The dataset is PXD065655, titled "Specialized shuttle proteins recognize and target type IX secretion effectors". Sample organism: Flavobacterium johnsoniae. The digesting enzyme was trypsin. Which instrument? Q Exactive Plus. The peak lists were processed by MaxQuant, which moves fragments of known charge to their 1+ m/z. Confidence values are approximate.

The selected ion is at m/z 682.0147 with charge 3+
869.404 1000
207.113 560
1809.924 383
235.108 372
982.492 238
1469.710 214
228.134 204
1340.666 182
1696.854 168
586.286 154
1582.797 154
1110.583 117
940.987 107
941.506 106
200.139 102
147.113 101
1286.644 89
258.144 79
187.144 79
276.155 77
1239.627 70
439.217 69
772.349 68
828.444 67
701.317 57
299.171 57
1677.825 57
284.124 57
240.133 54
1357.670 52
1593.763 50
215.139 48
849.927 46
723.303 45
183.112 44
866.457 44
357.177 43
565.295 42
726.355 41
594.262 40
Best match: YALNIETEKLPADFYEK
How sure: near certain, 99%
Could also be: none
Mods: none; Monoisotopic mass: 2043.0201 Da; Mass error: +1.1 ppm; Cleavages seen: 16 of 16; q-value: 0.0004; Precursor neutral mass: 2043.022 Da; Stretches of unproven order: none
Marked peaks:
147.113: y1
276.155: y2
439.217: y3
586.286: y4
701.317: y5
772.349: y6
869.404: y7
982.492: y8
1110.583: y9
1239.627: y10
1340.666: y11
1469.710: y12
1582.797: y13
1696.854: y14
1809.924: y15
940.987: y16²⁺
235.108: b2
258.144: y2-H2O
726.355: y12-H2O²⁺
207.113: a2
200.139: LN-CO internal
228.134: LN internal
284.124: PAD internal
299.171: ALN internal
357.177: NIE internal
723.303: PADFYE internal